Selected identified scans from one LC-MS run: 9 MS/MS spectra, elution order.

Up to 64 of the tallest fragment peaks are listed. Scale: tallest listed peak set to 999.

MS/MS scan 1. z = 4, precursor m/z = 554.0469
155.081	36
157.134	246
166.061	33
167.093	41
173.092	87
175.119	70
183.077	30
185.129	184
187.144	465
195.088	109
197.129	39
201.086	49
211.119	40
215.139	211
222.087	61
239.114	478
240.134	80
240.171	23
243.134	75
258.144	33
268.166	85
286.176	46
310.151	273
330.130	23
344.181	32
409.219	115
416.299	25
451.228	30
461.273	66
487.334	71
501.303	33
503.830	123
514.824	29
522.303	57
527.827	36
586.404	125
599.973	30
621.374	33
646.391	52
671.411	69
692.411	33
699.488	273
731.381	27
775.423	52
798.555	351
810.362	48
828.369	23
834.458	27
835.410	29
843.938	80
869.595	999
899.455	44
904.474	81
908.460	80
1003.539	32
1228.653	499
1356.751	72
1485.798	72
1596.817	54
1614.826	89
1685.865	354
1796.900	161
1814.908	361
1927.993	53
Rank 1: LATLEAEEKPQVEEGKGKEK - 99%
Mods: none; Monoisotopic mass: 2212.1587 Da
Interpreted peaks:
155.081	36	unknown
157.134	246	a2+
166.061	33	unknown
167.093	41	unknown
173.092	87	unknown
175.119	70	unknown
183.077	30	unknown
185.129	184	b2+
187.144	465	unknown
195.088	109	unknown
197.129	39	y5+++
201.086	49	unknown
211.119	40	unknown
215.139	211	unknown
222.087	61	unknown
239.114	478	unknown
240.134	80	unknown
240.171	23	unknown
243.134	75	unknown
258.144	33	y2-H2O+
268.166	85	b3-H2O+
286.176	46	b3+
310.151	273	unknown
330.130	23	int. EAE
344.181	32	int. TLE
409.219	115	unknown
416.299	25	unknown
451.228	30	unknown
461.273	66	y4+
487.334	71	unknown
501.303	33	unknown
503.830	123	unknown
514.824	29	unknown
522.303	57	unknown
527.827	36	unknown
586.404	125	unknown
599.973	30	unknown
621.374	33	unknown
646.391	52	y6+
671.411	69	unknown
692.411	33	unknown
699.488	273	unknown
731.381	27	unknown
775.423	52	y7+
798.555	351	unknown
810.362	48	unknown
828.369	23	unknown
834.458	27	unknown
835.410	29	unknown
843.938	80	unknown
869.595	999	unknown
899.455	44	y16-NH3++
904.474	81	y8+
908.460	80	unknown
1003.539	32	y9+
1228.653	499	y11+
1356.751	72	y12+
1485.798	72	y13+
1596.817	54	y14-H2O+
1614.826	89	y14+
1685.865	354	y15+
1796.900	161	y16-H2O+
1814.908	361	y16+
1927.993	53	y17+
Likely interfering peptide: THAVLVAIKR (2+, m/z 554.35): 175.12 = y1+, 239.11 = b2+, 310.15 = b3+, 409.22 = b4+, 416.30 = y3+, 487.33 = y4+, 522.30 = b5+, 586.40 = y5+, 621.37 = b6+, 692.41 = b7+, 699.49 = y6+, 798.56 = y7+, 869.60 = y8+

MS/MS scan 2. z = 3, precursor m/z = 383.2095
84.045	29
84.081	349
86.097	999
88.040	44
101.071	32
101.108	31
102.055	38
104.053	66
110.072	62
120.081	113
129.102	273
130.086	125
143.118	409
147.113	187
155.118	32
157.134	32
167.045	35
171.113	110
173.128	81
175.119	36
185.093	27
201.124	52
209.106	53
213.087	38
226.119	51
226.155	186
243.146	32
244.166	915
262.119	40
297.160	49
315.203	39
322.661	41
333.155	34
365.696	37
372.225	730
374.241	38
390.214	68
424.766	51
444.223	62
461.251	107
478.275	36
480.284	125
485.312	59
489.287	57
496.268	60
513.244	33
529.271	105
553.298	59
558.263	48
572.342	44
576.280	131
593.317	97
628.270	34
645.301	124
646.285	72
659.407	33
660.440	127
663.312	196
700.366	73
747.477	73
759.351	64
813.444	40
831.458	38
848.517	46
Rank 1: KNFADSIGAPK - 99%
Mods: none; Monoisotopic mass: 1146.6033 Da
Interpreted peaks:
84.045	29	unknown
84.081	349	Imm-K-NH3
86.097	999	Imm-L/I
88.040	44	Imm-D
101.071	32	unknown
101.108	31	a1+
102.055	38	unknown
104.053	66	unknown
110.072	62	unknown
120.081	113	Imm-F
129.102	273	y1-H2O+
130.086	125	y1-NH3+
143.118	409	int. IG-CO
147.113	187	y1+
155.118	32	unknown
157.134	32	unknown
167.045	35	unknown
171.113	110	int. IG
173.128	81	int. SI-CO
175.119	36	unknown
185.093	27	unknown
201.124	52	int. SI
209.106	53	unknown
213.087	38	unknown
226.119	51	b2-NH3+
226.155	186	y2-H2O+
243.146	32	b2+
244.166	915	y2+
262.119	40	int. NF
297.160	49	unknown
315.203	39	y3+
322.661	41	unknown
333.155	34	int. NFA
365.696	37	unknown
372.225	730	y4+
374.241	38	unknown
390.214	68	b3+
424.766	51	unknown
444.223	62	b4-NH3+
461.251	107	b4+
478.275	36	unknown
480.284	125	unknown
485.312	59	y5+
489.287	57	unknown
496.268	60	unknown
513.244	33	unknown
529.271	105	unknown
553.298	59	unknown
558.263	48	b5-H2O+
572.342	44	y6+
576.280	131	b5+
593.317	97	unknown
628.270	34	unknown
645.301	124	b6-H2O+
646.285	72	b6-NH3+
659.407	33	unknown
660.440	127	unknown
663.312	196	b6+
700.366	73	unknown
747.477	73	unknown
759.351	64	unknown
813.444	40	unknown
831.458	38	unknown
848.517	46	unknown

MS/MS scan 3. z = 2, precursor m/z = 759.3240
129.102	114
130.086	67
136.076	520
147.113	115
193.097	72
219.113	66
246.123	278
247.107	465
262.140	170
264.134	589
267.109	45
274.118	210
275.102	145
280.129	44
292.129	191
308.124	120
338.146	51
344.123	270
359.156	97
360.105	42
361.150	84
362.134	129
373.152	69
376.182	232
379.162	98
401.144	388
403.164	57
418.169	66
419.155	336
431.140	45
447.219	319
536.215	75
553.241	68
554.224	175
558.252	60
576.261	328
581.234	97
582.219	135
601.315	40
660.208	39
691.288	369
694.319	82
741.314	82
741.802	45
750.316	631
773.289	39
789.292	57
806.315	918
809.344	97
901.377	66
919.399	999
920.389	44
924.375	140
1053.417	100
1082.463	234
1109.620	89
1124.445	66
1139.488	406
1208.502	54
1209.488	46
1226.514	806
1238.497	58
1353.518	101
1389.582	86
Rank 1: QYSGYLDDEANDK - 99%
Mods: none; Monoisotopic mass: 1516.6318 Da
Interpreted peaks:
129.102	114	y1-H2O+
130.086	67	y1-NH3+
136.076	520	Imm-Y
147.113	115	y1+
193.097	72	unknown
219.113	66	unknown
246.123	278	unknown
247.107	465	unknown
262.140	170	y2+
264.134	589	a2+
267.109	45	unknown
274.118	210	b2-H2O+
275.102	145	b2-NH3+
280.129	44	unknown
292.129	191	b2+
308.124	120	int. YSG
338.146	51	unknown
344.123	270	unknown
359.156	97	y3-NH3+
360.105	42	int. DDE
361.150	84	b3-H2O+
362.134	129	b3-NH3+
373.152	69	unknown
376.182	232	y3+
379.162	98	b3+
401.144	388	unknown
403.164	57	unknown
418.169	66	b4-H2O+
419.155	336	b4-NH3+
431.140	45	int. DDEA
447.219	319	y4+
536.215	75	unknown
553.241	68	unknown
554.224	175	unknown
558.252	60	y5-H2O+
576.261	328	y5+
581.234	97	b5-H2O+
582.219	135	b5-NH3+
601.315	40	unknown
660.208	39	unknown
691.288	369	y6+
694.319	82	b6-H2O+
741.314	82	unknown
741.802	45	unknown
750.316	631	precursor-H2O++
773.289	39	unknown
789.292	57	y7-NH3+
806.315	918	y7+
809.344	97	b7-H2O+
901.377	66	unknown
919.399	999	y8+
920.389	44	unknown
924.375	140	b8-H2O+
1053.417	100	b9-H2O+
1082.463	234	y9+
1109.620	89	unknown
1124.445	66	b10-H2O+
1139.488	406	y10+
1208.502	54	y11-H2O+
1209.488	46	y11-NH3+
1226.514	806	y11+
1238.497	58	b11-H2O+
1353.518	101	b12-H2O+
1389.582	86	y12+

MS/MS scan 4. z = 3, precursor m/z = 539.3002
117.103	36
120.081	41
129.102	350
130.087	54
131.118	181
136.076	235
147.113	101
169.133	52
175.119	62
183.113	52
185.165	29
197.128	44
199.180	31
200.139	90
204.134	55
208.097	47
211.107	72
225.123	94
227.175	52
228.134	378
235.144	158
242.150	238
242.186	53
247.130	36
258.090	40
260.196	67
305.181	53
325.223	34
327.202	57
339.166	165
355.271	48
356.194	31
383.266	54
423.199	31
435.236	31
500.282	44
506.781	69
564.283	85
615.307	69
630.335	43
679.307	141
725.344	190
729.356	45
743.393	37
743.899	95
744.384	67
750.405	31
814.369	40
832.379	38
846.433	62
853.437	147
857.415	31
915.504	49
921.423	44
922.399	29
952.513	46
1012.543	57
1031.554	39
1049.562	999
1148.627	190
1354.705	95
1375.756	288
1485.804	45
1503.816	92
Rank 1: IKLLVQNQDEM(ox)IR - 90%
Mods: oxidation on M11; Monoisotopic mass: 1614.8763 Da
Interpreted peaks:
117.103	36	unknown
120.081	41	unknown
129.102	350	unknown
130.087	54	unknown
131.118	181	unknown
136.076	235	unknown
147.113	101	unknown
169.133	52	b3-H2O++
175.119	62	y1+
183.113	52	unknown
185.165	29	unknown
197.128	44	unknown
199.180	31	unknown
200.139	90	unknown
204.134	55	unknown
208.097	47	unknown
211.107	72	unknown
225.123	94	unknown
227.175	52	unknown
228.134	378	unknown
235.144	158	unknown
242.150	238	unknown
242.186	53	b2+
247.130	36	unknown
258.090	40	unknown
260.196	67	unknown
305.181	53	unknown
325.223	34	unknown
327.202	57	unknown
339.166	165	unknown
355.271	48	b3+
356.194	31	unknown
383.266	54	unknown
423.199	31	unknown
435.236	31	y3+
500.282	44	y4-CH4SO+
506.781	69	unknown
564.283	85	y4+
615.307	69	y5-CH4SO+
630.335	43	unknown
679.307	141	y5+
725.344	190	unknown
729.356	45	unknown
743.393	37	y12-NH3++
743.899	95	unknown
744.384	67	unknown
750.405	31	unknown
814.369	40	unknown
832.379	38	unknown
846.433	62	unknown
853.437	147	unknown
857.415	31	y7-CH4SO+
915.504	49	unknown
921.423	44	unknown
922.399	29	unknown
952.513	46	unknown
1012.543	57	unknown
1031.554	39	unknown
1049.562	999	unknown
1148.627	190	unknown
1354.705	95	unknown
1375.756	288	unknown
1485.804	45	unknown
1503.816	92	unknown
Likely interfering peptide: LQVQVPVKGEYATGK (3+, m/z 539.64): 147.11 = y1+, 204.13 = y2+, 242.15 = b2+, 305.18 = y3+, 725.34 = y7+, 853.44 = y8+, 952.51 = y9+, 1049.56 = y10+, 1148.63 = y11+, 1375.76 = y13+, 1503.82 = y14+

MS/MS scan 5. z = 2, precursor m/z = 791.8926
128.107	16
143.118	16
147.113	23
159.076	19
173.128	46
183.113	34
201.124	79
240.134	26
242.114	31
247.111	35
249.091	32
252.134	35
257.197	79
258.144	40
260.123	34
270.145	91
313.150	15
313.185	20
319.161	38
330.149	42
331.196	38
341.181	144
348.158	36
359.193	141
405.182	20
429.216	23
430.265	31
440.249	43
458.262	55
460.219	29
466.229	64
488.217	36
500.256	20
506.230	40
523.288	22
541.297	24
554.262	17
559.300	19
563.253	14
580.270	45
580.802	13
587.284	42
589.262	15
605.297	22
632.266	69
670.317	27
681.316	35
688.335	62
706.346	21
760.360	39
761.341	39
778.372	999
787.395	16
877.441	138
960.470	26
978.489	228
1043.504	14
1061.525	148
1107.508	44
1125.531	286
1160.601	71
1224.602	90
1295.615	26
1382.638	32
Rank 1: VTSAVM(ox)TVPTNFGDK - 99%
Mods: oxidation on M6; Monoisotopic mass: 1581.7709 Da
Interpreted peaks:
128.107	16	unknown
143.118	16	unknown
147.113	23	y1+
159.076	19	int. SA
173.128	46	a2+
183.113	34	b2-H2O+
201.124	79	b2+
240.134	26	int. SAV-H2O
242.114	31	int. TSA-H2O
247.111	35	int. VM(ox)
249.091	32	int. M(ox)T
252.134	35	unknown
257.197	79	unknown
258.144	40	int. SAV
260.123	34	int. TSA
270.145	91	b3-H2O+
313.150	15	int. PTN
313.185	20	unknown
319.161	38	y3+
330.149	42	int. VM(ox)T-H2O
331.196	38	a4+
341.181	144	b4-H2O+
348.158	36	int. VM(ox)T
359.193	141	b4+
405.182	20	int. SAVM(ox)
429.216	23	unknown
430.265	31	a5+
440.249	43	b5-H2O+
458.262	55	b5+
460.219	29	int. PTNF
466.229	64	y4+
488.217	36	unknown
500.256	20	unknown
506.230	40	unknown
523.288	22	unknown
541.297	24	b6-CH4SO+
554.262	17	y10-H2O++
559.300	19	unknown
563.253	14	y5-NH3+
580.270	45	y5+
580.802	13	unknown
587.284	42	b6-H2O+
589.262	15	unknown
605.297	22	b6+
632.266	69	int. PTNFGD
670.317	27	unknown
681.316	35	y6+
688.335	62	b7-H2O+
706.346	21	b7+
760.360	39	y7-H2O+
761.341	39	y7-NH3+
778.372	999	y7+
787.395	16	b8-H2O+
877.441	138	y8+
960.470	26	y9-H2O+
978.489	228	y9+
1043.504	14	unknown
1061.525	148	y10-CH4SO+
1107.508	44	y10-H2O+
1125.531	286	y10+
1160.601	71	y11-CH4SO+
1224.602	90	y11+
1295.615	26	y12+
1382.638	32	unknown

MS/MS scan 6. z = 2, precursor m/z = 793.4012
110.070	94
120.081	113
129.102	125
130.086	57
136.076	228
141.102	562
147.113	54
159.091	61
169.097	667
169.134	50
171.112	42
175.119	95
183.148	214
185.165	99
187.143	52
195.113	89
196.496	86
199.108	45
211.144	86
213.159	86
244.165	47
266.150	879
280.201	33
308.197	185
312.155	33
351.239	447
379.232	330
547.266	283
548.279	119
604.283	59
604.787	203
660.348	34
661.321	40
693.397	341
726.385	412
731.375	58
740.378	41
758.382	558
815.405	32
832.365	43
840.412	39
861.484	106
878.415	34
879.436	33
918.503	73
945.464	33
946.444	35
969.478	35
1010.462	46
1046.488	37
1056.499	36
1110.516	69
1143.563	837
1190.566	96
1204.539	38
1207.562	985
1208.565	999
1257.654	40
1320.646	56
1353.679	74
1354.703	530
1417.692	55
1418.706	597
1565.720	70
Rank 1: APPIPTMM(ox)ALPGMSR - 85% or APPIPTM(ox)MALPGMSR - 10%
Mods: oxidation on M8; Monoisotopic mass: 1584.7826 Da
Interpreted peaks (top candidate):
110.070	94	unknown
120.081	113	unknown
129.102	125	unknown
130.086	57	unknown
136.076	228	unknown
141.102	562	a2+
147.113	54	unknown
159.091	61	unknown
169.097	667	b2+
169.134	50	unknown
171.112	42	unknown
175.119	95	y1+
183.148	214	unknown
185.165	99	unknown
187.143	52	unknown
195.113	89	unknown
196.496	86	unknown
199.108	45	unknown
211.144	86	unknown
213.159	86	unknown
244.165	47	unknown
266.150	879	b3+
280.201	33	unknown
308.197	185	int. PPI
312.155	33	unknown
351.239	447	a4+
379.232	330	b4+
547.266	283	y5+
548.279	119	unknown
604.283	59	y11++
604.787	203	unknown
660.348	34	y6+
661.321	40	unknown
693.397	341	unknown
726.385	412	unknown
731.375	58	unknown
740.378	41	unknown
758.382	558	unknown
815.405	32	unknown
832.365	43	unknown
840.412	39	unknown
861.484	106	unknown
878.415	34	y8+
879.436	33	unknown
918.503	73	unknown
945.464	33	y9-CH4SO+
946.444	35	unknown
969.478	35	unknown
1010.462	46	unknown
1046.488	37	unknown
1056.499	36	unknown
1110.516	69	y10+
1143.563	837	y11-CH4SO+
1190.566	96	unknown
1204.539	38	unknown
1207.562	985	y11+
1208.565	999	y11+ iso1
1257.654	40	unknown
1320.646	56	y12+
1353.679	74	unknown
1354.703	530	unknown
1417.692	55	y13+
1418.706	597	unknown
1565.720	70	unknown

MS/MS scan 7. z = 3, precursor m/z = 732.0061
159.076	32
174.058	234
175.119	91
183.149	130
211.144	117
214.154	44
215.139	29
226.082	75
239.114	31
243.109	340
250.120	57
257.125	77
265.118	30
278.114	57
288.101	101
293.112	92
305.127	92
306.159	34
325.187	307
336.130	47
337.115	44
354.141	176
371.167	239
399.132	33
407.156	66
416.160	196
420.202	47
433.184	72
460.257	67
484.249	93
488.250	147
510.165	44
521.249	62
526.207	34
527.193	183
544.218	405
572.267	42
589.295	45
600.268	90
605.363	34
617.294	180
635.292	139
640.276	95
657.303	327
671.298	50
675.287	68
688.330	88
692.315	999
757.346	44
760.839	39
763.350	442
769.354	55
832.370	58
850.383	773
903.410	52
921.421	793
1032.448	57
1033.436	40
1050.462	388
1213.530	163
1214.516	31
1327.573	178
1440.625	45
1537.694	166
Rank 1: (ac)-MNQQIPLNYEASAGNTNMR - 99%
Mods: acetylation on the N-terminus; Monoisotopic mass: 2192.9943 Da
Interpreted peaks:
159.076	32	int. AS
174.058	234	b1+
175.119	91	y1+
183.149	130	int. IP-CO
211.144	117	int. IP
214.154	44	unknown
215.139	29	unknown
226.082	75	unknown
239.114	31	unknown
243.109	340	int. NQ
250.120	57	int. NY-CO
257.125	77	int. QQ
265.118	30	int. YE-CO
278.114	57	int. NY
288.101	101	b2+
293.112	92	int. YE
305.127	92	unknown
306.159	34	y2+
325.187	307	int. PLN
336.130	47	unknown
337.115	44	unknown
354.141	176	unknown
371.167	239	int. NQQ
399.132	33	b3-NH3+
407.156	66	int. NYE
416.160	196	b3+
420.202	47	y3+
433.184	72	unknown
460.257	67	unknown
484.249	93	int. NQQI
488.250	147	int. PLNY
510.165	44	unknown
521.249	62	y4+
526.207	34	b4-H2O+
527.193	183	b4-NH3+
544.218	405	b4+
572.267	42	unknown
589.295	45	unknown
600.268	90	unknown
605.363	34	unknown
617.294	180	int. PLNYE
635.292	139	y5+
640.276	95	b5-NH3+
657.303	327	b5+
671.298	50	unknown
675.287	68	y6-NH3+
688.330	88	int. PLNYEA
692.315	999	y6+
757.346	44	unknown
760.839	39	y14-NH3++
763.350	442	y7+
769.354	55	y14++
832.370	58	y8-H2O+
850.383	773	y8+
903.410	52	y9-H2O+
921.421	793	y9+
1032.448	57	y10-H2O+
1033.436	40	y10-NH3+
1050.462	388	y10+
1213.530	163	y11+
1214.516	31	unknown
1327.573	178	y12+
1440.625	45	unknown
1537.694	166	y14+

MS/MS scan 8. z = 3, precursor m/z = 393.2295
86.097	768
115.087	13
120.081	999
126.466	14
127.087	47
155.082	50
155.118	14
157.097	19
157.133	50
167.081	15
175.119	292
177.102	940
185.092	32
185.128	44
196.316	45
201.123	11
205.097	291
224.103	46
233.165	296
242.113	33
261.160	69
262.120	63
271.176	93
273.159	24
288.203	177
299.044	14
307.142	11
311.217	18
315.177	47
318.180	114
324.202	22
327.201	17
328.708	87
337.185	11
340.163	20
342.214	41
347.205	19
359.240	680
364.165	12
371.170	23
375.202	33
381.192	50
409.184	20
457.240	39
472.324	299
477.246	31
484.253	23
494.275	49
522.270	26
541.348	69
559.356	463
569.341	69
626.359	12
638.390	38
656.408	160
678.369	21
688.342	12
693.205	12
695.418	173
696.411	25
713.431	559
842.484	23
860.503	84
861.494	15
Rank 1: GFLFGPSLALR - 99%
Mods: none; Monoisotopic mass: 1176.6655 Da
Interpreted peaks:
86.097	768	Imm-L/I
115.087	13	unknown
120.081	999	Imm-F
126.466	14	unknown
127.087	47	int. GP-CO
155.082	50	int. GP
155.118	14	unknown
157.097	19	int. PS-CO
157.133	50	int. LA-CO
167.081	15	int. PS-H2O
175.119	292	y1+
177.102	940	a2+
185.092	32	int. PS
185.128	44	int. LA
196.316	45	unknown
201.123	11	int. SL
205.097	291	b2+
224.103	46	int. GPS-H2O
233.165	296	int. FL-CO
242.113	33	int. GPS
261.160	69	int. FL
262.120	63	unknown
271.176	93	y2-NH3+
273.159	24	unknown
288.203	177	y2+
299.044	14	unknown
307.142	11	unknown
311.217	18	unknown
315.177	47	unknown
318.180	114	b3+
324.202	22	unknown
327.201	17	unknown
328.708	87	y6++
337.185	11	unknown
340.163	20	unknown
342.214	41	y3-NH3+
347.205	19	unknown
359.240	680	y3+
364.165	12	unknown
371.170	23	unknown
375.202	33	unknown
381.192	50	unknown
409.184	20	unknown
457.240	39	unknown
472.324	299	y4+
477.246	31	unknown
484.253	23	unknown
494.275	49	a5+
522.270	26	b5+
541.348	69	y5-H2O+
559.356	463	y5+
569.341	69	unknown
626.359	12	unknown
638.390	38	unknown
656.408	160	y6+
678.369	21	unknown
688.342	12	b7-H2O+
693.205	12	unknown
695.418	173	y7-H2O+
696.411	25	unknown
713.431	559	y7+
842.484	23	y8-H2O+
860.503	84	y8+
861.494	15	unknown

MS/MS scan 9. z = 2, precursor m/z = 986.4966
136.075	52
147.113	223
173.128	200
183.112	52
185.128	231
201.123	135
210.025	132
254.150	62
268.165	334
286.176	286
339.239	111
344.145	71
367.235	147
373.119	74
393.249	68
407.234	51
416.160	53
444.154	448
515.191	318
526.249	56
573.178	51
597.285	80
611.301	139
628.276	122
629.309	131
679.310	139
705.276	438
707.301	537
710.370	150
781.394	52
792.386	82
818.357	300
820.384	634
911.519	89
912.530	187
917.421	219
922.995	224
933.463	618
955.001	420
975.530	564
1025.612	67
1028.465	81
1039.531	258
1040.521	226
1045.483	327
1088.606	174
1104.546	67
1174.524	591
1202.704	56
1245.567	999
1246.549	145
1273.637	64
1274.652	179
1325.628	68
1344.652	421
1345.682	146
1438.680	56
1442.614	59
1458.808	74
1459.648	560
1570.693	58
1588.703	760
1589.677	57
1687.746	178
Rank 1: (pyro)-QETIDHLLPM(ox)FLQM(ox)LK - 90%
Mods: cyclisation to pyroglutamate on the N-terminus, oxidation on M10 and oxidation on M14; Monoisotopic mass: 1970.9846 Da
Interpreted peaks:
136.075	52	unknown
147.113	223	y1+
173.128	200	unknown
183.112	52	unknown
185.128	231	unknown
201.123	135	unknown
210.025	132	unknown
254.150	62	unknown
268.165	334	unknown
286.176	286	unknown
339.239	111	unknown
344.145	71	unknown
367.235	147	unknown
373.119	74	unknown
393.249	68	unknown
407.234	51	y3+
416.160	53	unknown
444.154	448	unknown
515.191	318	unknown
526.249	56	unknown
573.178	51	unknown
597.285	80	unknown
611.301	139	unknown
628.276	122	unknown
629.309	131	unknown
679.310	139	unknown
705.276	438	unknown
707.301	537	b6+
710.370	150	unknown
781.394	52	unknown
792.386	82	a7+
818.357	300	unknown
820.384	634	b7+
911.519	89	unknown
912.530	187	unknown
917.421	219	unknown
922.995	224	unknown
933.463	618	b8+
955.001	420	unknown
975.530	564	y8-CH4SO+
1025.612	67	unknown
1028.465	81	unknown
1039.531	258	y8+
1040.521	226	unknown
1045.483	327	unknown
1088.606	174	unknown
1104.546	67	unknown
1174.524	591	unknown
1202.704	56	unknown
1245.567	999	unknown
1246.549	145	unknown
1273.637	64	unknown
1274.652	179	unknown
1325.628	68	unknown
1344.652	421	unknown
1345.682	146	unknown
1438.680	56	unknown
1442.614	59	unknown
1458.808	74	unknown
1459.648	560	unknown
1570.693	58	unknown
1588.703	760	unknown
1589.677	57	unknown
1687.746	178	unknown

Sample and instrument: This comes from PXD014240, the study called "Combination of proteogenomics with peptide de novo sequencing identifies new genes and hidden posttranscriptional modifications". This sample is of Sordaria macrospora origin. The peptides result from digestion with trypsin.